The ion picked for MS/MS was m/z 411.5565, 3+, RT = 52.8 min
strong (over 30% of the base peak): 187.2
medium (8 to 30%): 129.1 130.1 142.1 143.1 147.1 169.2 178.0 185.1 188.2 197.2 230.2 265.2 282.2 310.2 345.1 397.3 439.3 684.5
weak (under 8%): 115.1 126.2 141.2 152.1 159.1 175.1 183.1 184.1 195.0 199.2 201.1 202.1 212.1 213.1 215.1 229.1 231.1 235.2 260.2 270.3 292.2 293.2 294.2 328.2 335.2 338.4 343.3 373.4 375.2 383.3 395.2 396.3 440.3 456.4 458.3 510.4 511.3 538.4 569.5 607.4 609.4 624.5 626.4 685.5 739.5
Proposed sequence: VSVPKIEGEM(+15.99)K, 98%
PTMs: oxidation on M10
Precursor error: -0.4 ppm
Bond coverage: 4 of 10
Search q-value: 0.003
Precursor neutral mass: 1231.648 Da
Termini: one end was not made by the enzyme
Fragment matches: 129.1 = y1-H2O+, 147.1 = y1+, 169.2 = b2-H2O+, 187.2 = b2+, 383.3 = b4+, 609.4 = y5+, 624.5 = b6+

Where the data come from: The digesting enzyme was trypsin. The fragmentation method was HCD. Low-resolution MS/MS; allow 0.5 m/z on fragment masses.